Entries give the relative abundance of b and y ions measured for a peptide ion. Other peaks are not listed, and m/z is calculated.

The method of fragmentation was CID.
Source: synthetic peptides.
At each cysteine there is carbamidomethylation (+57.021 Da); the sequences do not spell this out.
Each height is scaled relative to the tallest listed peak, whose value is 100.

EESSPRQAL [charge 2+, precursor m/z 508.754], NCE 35
203.139 7 y2
244.153 1 y4++
259.092 6 b2
292.679 3 y5++
331.198 2 y3
336.195 8 y6++
343.659 1 b6++
346.124 2 b3
379.711 23 y7++
433.157 4 b4
443.207 36 b8++
487.299 11 y4
530.209 1 b5
584.352 100 y5
671.383 18 y6
686.310 1 b6
758.416 19 y7
814.369 2 b7
885.406 2 b8
887.458 1 y8

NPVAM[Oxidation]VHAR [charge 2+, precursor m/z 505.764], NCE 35
175.119 7 y1
212.103 14 b2
246.156 18 y2
311.171 34 b3
315.163 1 y5++
350.682 4 y6++
382.208 14 b4
383.189 26 b7++
383.215 26 y3
400.216 45 y7++
418.708 1 b8++
448.742 83 y8++
482.283 20 y4
529.244 5 b5
628.312 13 b6
629.319 36 y5
700.356 100 y6
765.371 17 b7
799.424 23 y7
836.408 10 b8
896.477 1 y8

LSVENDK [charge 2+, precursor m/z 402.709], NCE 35
147.113 2 y1
201.123 56 b2
253.116 1 y4++
262.140 8 y2
300.192 1 b3
302.650 1 y5++
376.183 24 y3
429.234 6 b4
505.225 1 y4
604.294 1 y5
658.304 3 b6
691.326 100 y6

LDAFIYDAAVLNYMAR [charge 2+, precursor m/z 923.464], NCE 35
300.155 2 b3
377.197 11 y3
447.224 11 b4
469.250 1 y8++
540.260 25 y4
560.308 13 b5
562.282 1 y10++
654.303 83 y5
700.356 3 y12++
723.371 11 b6
767.387 100 y6
773.890 3 y13++
809.408 3 y14++
838.398 13 b7
866.455 61 y7
909.435 21 b8
937.492 40 y8
980.472 31 b9
1008.530 24 y9
1079.541 55 b10
1123.556 32 y10
1192.625 36 b11
1286.620 61 y11
1306.668 10 b12
1399.704 15 y12
1469.731 7 b13
1546.772 1 y13
1600.772 8 b14
1617.809 1 y14
1671.809 6 b15

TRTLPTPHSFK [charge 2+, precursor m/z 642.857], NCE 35
258.156 12 b2
285.174 1 b5++
294.181 16 y2
308.166 3 y5++
359.204 16 b3
381.213 40 y3
384.224 17 b7++
407.216 3 y7++
452.754 36 b8++
463.758 4 y8++
472.288 39 b4
496.270 70 b9++
514.282 22 y9++
518.272 11 y4
569.341 69 b5
569.804 69 b10++
592.333 11 y10++
615.325 100 y5
670.388 80 b6
716.373 6 y6
767.441 8 b7
813.425 34 y7
904.500 71 b8
926.509 9 y8
991.532 36 b9
1027.557 23 y9
1138.600 24 b10
1183.658 1 y10

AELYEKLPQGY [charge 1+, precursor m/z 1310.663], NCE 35
464.214 3 y4
477.234 2 b4
577.298 4 y5
606.277 8 b5
705.393 5 y6
734.372 10 b6
834.436 2 y7
847.456 100 b7
944.509 2 b8
997.499 2 y8
1072.567 7 b9
1110.583 4 y9
1129.589 5 b10
1239.626 1 y10

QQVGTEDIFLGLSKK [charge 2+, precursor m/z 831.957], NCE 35
257.124 10 b2
275.208 6 y2
356.193 11 b3
362.240 32 y3
413.214 7 b4
453.295 5 y8++
475.324 13 y4
514.262 9 b5
532.345 81 y5
575.329 12 y10++
625.853 19 y11++
643.305 10 b6
645.429 57 y6
654.364 76 y12++
703.898 67 y13++
758.904 62 b14++
792.498 88 y7
871.416 14 b8
905.582 100 y8
1018.484 18 b9
1020.609 69 y9
1131.568 12 b10
1149.651 42 y10
1188.589 8 b11
1250.699 22 y11
1301.674 15 b12
1307.721 64 y12
1388.706 5 b13
1406.789 50 y13
1516.801 10 b14
1534.848 9 y14

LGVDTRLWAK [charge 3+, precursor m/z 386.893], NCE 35
147.113 4 y1
171.113 13 b2
218.150 2 y2
259.160 1 y4++
270.181 9 b3
321.682 1 b6++
337.211 1 y5++
378.224 6 b7++
404.229 1 y3
445.248 16 y7++
471.264 1 b8++
486.256 1 b5
494.782 68 y8++
506.782 2 b9++
517.313 3 y4
523.293 100 y9++
642.357 1 b6
673.414 1 y5
755.441 1 b7
774.462 1 y6
889.489 1 y7

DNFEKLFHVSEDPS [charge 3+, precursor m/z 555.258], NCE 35
203.103 8 y2
230.077 5 b2
317.645 1 b5++
318.130 1 y3
374.187 1 b6++
377.146 3 b3
385.669 1 y7++
447.172 3 y4
447.721 2 b7++
459.204 2 y8++
516.251 17 b8++
534.204 9 y5
565.785 7 b9++
579.793 2 y10++
609.301 3 b10++
633.273 2 y6
634.283 2 b5
644.314 3 y11++
673.822 22 b11++
717.849 20 y12++
731.336 100 b12++
747.367 3 b6
770.332 2 y7
779.862 21 b13++
894.436 4 b7
917.400 1 y8
1030.484 1 y9
1031.495 1 b8
1130.563 1 b9
1217.595 1 b10

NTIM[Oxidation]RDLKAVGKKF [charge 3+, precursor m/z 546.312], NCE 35
166.086 4 y1
216.098 4 b2
240.152 1 y4++
289.687 1 y5++
294.181 16 y2
325.205 4 y6++
329.182 2 b3
374.176 1 b6++
389.253 9 y7++
422.276 6 y3
445.795 100 y8++
476.217 5 b4
479.298 13 y4
494.766 3 b8++
503.308 4 y9++
530.284 14 b9++
578.366 11 y5
579.819 10 b10++
581.359 2 y10++
608.329 3 b11++
632.318 4 b5
649.403 44 y6
654.876 9 y11++
672.377 63 b12++
711.419 12 y12++
736.424 23 b13++
747.345 88 b6
761.942 2 y13++
777.498 3 y7
860.429 15 b7
890.582 1 y8
988.524 2 b8
1005.609 1 y9
1059.562 1 b9
1158.630 1 b10
1215.651 1 b11

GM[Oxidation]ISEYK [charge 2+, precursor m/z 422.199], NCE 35
147.113 8 y1
205.064 33 b2
310.176 34 y2
318.148 21 b3
393.689 29 y6++
405.180 13 b4
439.219 7 y3
526.251 69 y4
534.223 9 b5
639.335 100 y5
697.286 9 b6

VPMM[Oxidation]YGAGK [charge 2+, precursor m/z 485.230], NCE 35
147.113 1 y1
197.128 2 b2
204.134 1 y2
275.171 1 y3
328.169 1 b3
332.193 1 y4
387.170 5 y7++
435.696 100 y8++
475.204 2 b4
495.256 2 y5
638.268 1 b5
642.292 4 y6
695.289 1 b6
766.326 1 b7
773.332 11 y7
823.348 1 b8
870.385 6 y8

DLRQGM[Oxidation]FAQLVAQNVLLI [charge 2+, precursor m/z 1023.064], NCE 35
358.270 1 y3
385.219 2 b3
457.338 1 y4
513.278 1 b4
532.253 1 b9++
570.299 1 b5
571.381 1 y5
588.795 1 b10++
638.329 1 b11++
699.440 6 y6
717.335 1 b6
770.477 12 y7
794.899 9 b14++
844.433 50 b15++
864.403 8 b7
869.545 8 y8
900.975 76 b16++
909.009 13 y16++
935.440 11 b8
957.517 100 b17++
982.630 13 y9
1063.499 8 b9
1110.688 3 y10
1176.583 9 b10
1181.725 2 y11
1275.651 37 b11
1328.794 2 y12
1346.688 10 b12
1474.747 6 b13
1475.829 3 y13
1532.850 1 y14
1588.790 2 b14
1660.909 2 y15
1687.858 3 b15
1800.943 1 b16
1817.010 1 y16